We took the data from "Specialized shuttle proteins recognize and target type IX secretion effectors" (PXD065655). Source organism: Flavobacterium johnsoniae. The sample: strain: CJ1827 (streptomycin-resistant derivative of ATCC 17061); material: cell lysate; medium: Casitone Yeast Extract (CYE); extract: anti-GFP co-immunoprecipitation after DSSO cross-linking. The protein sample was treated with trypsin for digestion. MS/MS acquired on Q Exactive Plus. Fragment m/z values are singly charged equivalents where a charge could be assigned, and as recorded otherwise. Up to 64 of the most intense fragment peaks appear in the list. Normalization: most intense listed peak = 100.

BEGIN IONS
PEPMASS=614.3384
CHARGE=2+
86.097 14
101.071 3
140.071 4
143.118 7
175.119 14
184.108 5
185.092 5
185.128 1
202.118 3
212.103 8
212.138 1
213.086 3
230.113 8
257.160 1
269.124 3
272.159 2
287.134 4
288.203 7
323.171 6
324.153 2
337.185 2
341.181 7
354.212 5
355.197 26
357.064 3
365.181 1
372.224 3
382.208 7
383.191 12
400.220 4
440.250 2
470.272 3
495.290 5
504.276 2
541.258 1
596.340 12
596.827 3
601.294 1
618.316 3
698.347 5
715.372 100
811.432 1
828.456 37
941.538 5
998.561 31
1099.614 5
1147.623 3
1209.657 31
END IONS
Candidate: QTGILPNSELR (high)
Mass error: +0.3 ppm | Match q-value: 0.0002 | Neutral mass: 1226.662 Da | Residues the ladder does not order: none
Peak labels: 715.372 -> y6, 828.456 -> y7, 998.561 -> y9, 86.097 -> imm L/I, 175.119 -> y1, 383.191 -> b4-17, 212.103 -> b2-18, 230.113 -> b2, 288.203 -> y2, 382.208 -> b4-18, 1099.614 -> y10, 495.290 -> b5-18, 941.538 -> y8, 698.347 -> y6-17, 400.220 -> b4, 287.134 -> b3, 269.124 -> b3-18, 202.118 -> a2, 618.316 -> y5, 101.071 -> a1, 213.086 -> b2-17, 372.224 -> a4, 272.159 -> TGI internal, 504.276 -> y4, 601.294 -> y5-17, 541.258 -> PNSEL internal, 811.432 -> b8